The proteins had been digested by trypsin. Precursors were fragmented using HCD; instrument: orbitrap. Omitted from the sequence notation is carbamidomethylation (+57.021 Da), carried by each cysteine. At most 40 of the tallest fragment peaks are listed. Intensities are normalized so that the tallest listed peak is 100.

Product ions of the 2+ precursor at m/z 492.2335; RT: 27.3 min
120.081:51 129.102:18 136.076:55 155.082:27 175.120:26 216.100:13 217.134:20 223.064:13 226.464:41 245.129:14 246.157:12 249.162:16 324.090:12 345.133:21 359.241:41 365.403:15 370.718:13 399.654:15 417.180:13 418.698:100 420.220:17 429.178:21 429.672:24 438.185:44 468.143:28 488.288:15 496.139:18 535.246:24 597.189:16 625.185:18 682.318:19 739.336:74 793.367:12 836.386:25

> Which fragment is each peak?
- y1+, 175.120
- y4+, 420.220
- y5+, 535.246
- y6+, 682.318
- y7+, 739.336
- y8+, 836.386
- y8++, 418.698
- b2+, 245.129
- a2+, 217.134
- internal PG, 155.082
- internal PGFD, 417.180
- imm F, 120.081

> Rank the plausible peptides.
FPGFDSASR (99%)

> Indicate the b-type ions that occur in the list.
b2.

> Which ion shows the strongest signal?
That's y8++ at m/z 418.698, in other words the last 8 residues (PGFDSASR), charge 2+.

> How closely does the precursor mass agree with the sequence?
The error is +1.6 ppm, given a calculated m/z of 492.2327.